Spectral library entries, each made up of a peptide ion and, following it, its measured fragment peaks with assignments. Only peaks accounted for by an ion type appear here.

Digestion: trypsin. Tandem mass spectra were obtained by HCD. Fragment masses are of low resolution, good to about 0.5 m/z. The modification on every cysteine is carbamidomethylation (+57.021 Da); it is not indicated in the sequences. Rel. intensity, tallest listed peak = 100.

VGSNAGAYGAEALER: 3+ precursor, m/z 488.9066
mz 129.1; relInt 10; annotation a2
mz 136.1; relInt 100; annotation immonium Y
mz 157.1; relInt 13; annotation b2
mz 175.1; relInt 38; annotation y1
mz 287.2; relInt 9; annotation y2-NH3
mz 304.2; relInt 13; annotation y2
mz 330.2; relInt 7; annotation a4
mz 358.1; relInt 6; annotation b4
mz 400.2; relInt 6; annotation y3-NH3
mz 417.3; relInt 25; annotation y3
mz 418.2; relInt 8; annotation y3 13C
mz 429.3; relInt 4; annotation b5
mz 458.2; relInt 4; annotation a6
mz 539.3; relInt 4; annotation b7-H2O
mz 540.3; relInt 12; annotation b7-NH3
mz 557.2; relInt 7; annotation b7
mz 599.4; relInt 10; annotation y5-H2O
mz 617.4; relInt 25; annotation y5
mz 618.3; relInt 8; annotation y5 13C
mz 688.4; relInt 16; annotation y6
mz 689.5; relInt 7; annotation y6 13C
mz 745.5; relInt 52; annotation y7
mz 759.4; relInt 4; annotation b9-H2O
mz 760.4; relInt 5; annotation b9-NH3
mz 908.5; relInt 8; annotation y8
mz 909.6; relInt 5; annotation y8 13C
mz 1036.6; relInt 4; annotation y10
Est. probability: 99%

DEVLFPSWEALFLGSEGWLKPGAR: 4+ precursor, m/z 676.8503
mz 159.1; relInt 49; annotation immonium W
mz 175.1; relInt 21; annotation y1
mz 217.1; relInt 41; annotation a2
mz 245.1; relInt 59; annotation b2
mz 344.2; relInt 50; annotation b3
mz 400.3; relInt 100; annotation y4
mz 401.3; relInt 22; annotation y4 13C
mz 457.2; relInt 19; annotation b4
mz 528.3; relInt 36; annotation y5
mz 579.4; relInt 43; annotation y11 2+
mz 604.4; relInt 20; annotation b5
mz 641.5; relInt 26; annotation y6
mz 642.5; relInt 12; annotation y6 13C
mz 884.5; relInt 15; annotation y8
mz 885.6; relInt 11; annotation y8 13C
mz 1157.7; relInt 40; annotation y11
mz 1158.7; relInt 25; annotation y11 13C
Est. probability: 99%

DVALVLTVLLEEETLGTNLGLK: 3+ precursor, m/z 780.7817
mz 147.1; relInt 33; annotation y1
mz 187.1; relInt 80; annotation a2
mz 197.1; relInt 21; annotation b2-H2O
mz 215.1; relInt 86; annotation b2
mz 286.1; relInt 95; annotation b3
mz 299.2; relInt 31; annotation y3-H2O
mz 317.4; relInt 31; annotation y3
mz 371.3; relInt 20; annotation a4
mz 399.3; relInt 28; annotation b4
mz 412.3; relInt 17; annotation y4-H2O
mz 544.4; relInt 21; annotation y5
mz 611.4; relInt 26; annotation b6
mz 643.5; relInt 20; annotation y12-H2O 2+
mz 702.5; relInt 96; annotation y7
mz 703.5; relInt 37; annotation y7 13C
mz 763.4; relInt 30; annotation b14 2+
mz 815.6; relInt 100; annotation y8
mz 816.6; relInt 30; annotation y8 13C
mz 916.8; relInt 32; annotation y9
mz 1174.9; relInt 21; annotation y11
Est. probability: 99%

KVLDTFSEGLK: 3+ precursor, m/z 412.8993
mz 120.1; relInt 100; annotation immonium F
mz 129.1; relInt 25; annotation y1-H2O
mz 147.1; relInt 19; annotation y1
mz 211.1; relInt 3; annotation b2-NH3
mz 228.2; relInt 3; annotation b2
mz 260.2; relInt 4; annotation y2
mz 317.2; relInt 14; annotation y3
mz 323.3; relInt 4; annotation b3-H2O
mz 341.2; relInt 7; annotation b3
mz 446.3; relInt 4; annotation y4
mz 456.3; relInt 4; annotation b4
mz 533.4; relInt 12; annotation y5
mz 534.3; relInt 5; annotation y5 13C
mz 557.4; relInt 3; annotation b5
mz 680.5; relInt 2; annotation y6
Est. probability: 99%

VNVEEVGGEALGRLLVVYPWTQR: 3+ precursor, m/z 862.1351
mz 175.2; relInt 24; annotation y1
mz 186.2; relInt 36; annotation a2
mz 214.1; relInt 100; annotation b2
mz 313.2; relInt 19; annotation b3
mz 590.3; relInt 16; annotation y4
mz 687.5; relInt 25; annotation y5
mz 833.5; relInt 15; annotation y6-NH3
mz 836.6; relInt 19; annotation y14 2+
mz 850.5; relInt 21; annotation y6
mz 929.6; relInt 20; annotation y16 2+
mz 949.6; relInt 43; annotation y7 or b18 2+
mz 958.1; relInt 92; annotation y17 2+
mz 1007.6; relInt 42; annotation y18 2+
mz 1048.6; relInt 18; annotation y8
mz 1049.7; relInt 15; annotation y8 13C
mz 1072.2; relInt 47; annotation y19 2+
mz 1136.7; relInt 52; annotation y20 2+
mz 1186.2; relInt 37; annotation y21 2+
Est. probability: 99%

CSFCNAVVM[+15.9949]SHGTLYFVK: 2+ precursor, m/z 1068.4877
mz 147.1; relInt 63; annotation y1
mz 220.1; relInt 40; annotation a2
mz 230.0; relInt 60; annotation b2-H2O
mz 246.2; relInt 48; annotation y2
mz 248.1; relInt 88; annotation b2
mz 367.1; relInt 24; annotation a3
mz 377.2; relInt 89; annotation b3-H2O
mz 393.3; relInt 37; annotation y3
mz 395.2; relInt 100; annotation b3
mz 527.2; relInt 30; annotation a4
mz 556.3; relInt 39; annotation y4
mz 669.4; relInt 26; annotation y5 or b5
mz 723.3; relInt 100; annotation b6-NH3
mz 724.4; relInt 39; annotation b6-NH3 13C
mz 740.4; relInt 48; annotation b6
mz 741.3; relInt 22; annotation b6 13C
mz 822.4; relInt 30; annotation b7-NH3
mz 827.6; relInt 67; annotation y7
mz 828.4; relInt 38; annotation y7 13C
mz 938.5; relInt 22; annotation b8
mz 964.7; relInt 77; annotation y8
mz 965.7; relInt 30; annotation y8 13C
mz 988.6; relInt 44; annotation y17 2+
mz 1051.7; relInt 60; annotation y9
mz 1059.6; relInt 22; annotation precursor-H2O 2+
mz 1198.7; relInt 47; annotation y10
mz 1297.9; relInt 48; annotation y11
mz 1396.9; relInt 29; annotation y12
Est. probability: 99%